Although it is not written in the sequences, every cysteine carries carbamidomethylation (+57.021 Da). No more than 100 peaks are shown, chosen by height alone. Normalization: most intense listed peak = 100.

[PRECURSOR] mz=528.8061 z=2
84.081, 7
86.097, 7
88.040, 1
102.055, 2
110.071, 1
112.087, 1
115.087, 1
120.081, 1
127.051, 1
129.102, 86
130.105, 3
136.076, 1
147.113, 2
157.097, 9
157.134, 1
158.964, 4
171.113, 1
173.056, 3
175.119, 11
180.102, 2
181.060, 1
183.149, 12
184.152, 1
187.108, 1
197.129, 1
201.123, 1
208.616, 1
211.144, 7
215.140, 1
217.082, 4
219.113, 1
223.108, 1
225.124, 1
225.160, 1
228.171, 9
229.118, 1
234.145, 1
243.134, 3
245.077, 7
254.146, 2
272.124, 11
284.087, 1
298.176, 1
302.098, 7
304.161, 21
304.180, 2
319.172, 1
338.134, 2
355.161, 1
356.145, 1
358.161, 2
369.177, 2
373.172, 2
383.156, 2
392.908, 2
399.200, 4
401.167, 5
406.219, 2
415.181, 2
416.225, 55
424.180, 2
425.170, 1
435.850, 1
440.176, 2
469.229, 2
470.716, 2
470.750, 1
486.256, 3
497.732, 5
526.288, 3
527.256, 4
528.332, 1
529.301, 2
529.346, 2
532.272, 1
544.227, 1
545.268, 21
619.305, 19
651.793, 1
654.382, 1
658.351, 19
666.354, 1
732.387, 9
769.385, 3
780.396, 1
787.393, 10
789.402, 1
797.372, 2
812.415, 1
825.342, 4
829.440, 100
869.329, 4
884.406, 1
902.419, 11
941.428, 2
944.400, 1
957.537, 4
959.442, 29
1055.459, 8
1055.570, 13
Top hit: VKPLSIDER
Reliability: 0.99
Mass error: +0.1 ppm
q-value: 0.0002
From protein: Putative electron-transfer flavoprotein /FAD-dependent / fixCX-like protein (fixC, A0A2K5AT32)
Protein positions: 542-550
Neutral mass: 1055.598 Da
Order taken from the database: I6-D7
Peaks accounted for:
ion	m/z
y1	175.119
y2	304.161
y4	532.272
y5	619.305
y6	732.387
y7	829.440
y8	957.537
b2	228.171
y7-NH3	812.415
y7-H2O++	406.219
b2-NH3	211.144
int PLS	298.176
int IDE	358.161
int PLSID	526.288
Imm-K-NH3	84.081
Imm-L/I	86.097
Imm-D	88.040
Imm-E	102.055
Imm-R-NH3	112.087

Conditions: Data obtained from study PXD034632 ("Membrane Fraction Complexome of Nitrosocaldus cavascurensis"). The sample under study is from Candidatus Nitrosocaldus cavascurensis. Recorded for this sample: material: cell membrane fraction; medium: freshwater medium with 1 mM ammonium chloride and 1 mM pyruvate; setting: bioreactor batch culture at 68 °C, pH 7.0; extract: n-dodecyl-beta-D-maltoside solubilized membrane proteins, blue-native PAGE gel bands. The proteins had been digested by trypsin. Instrument | Q Exactive HF. Fragments with a clear isotope pattern were recalculated as singly charged ions.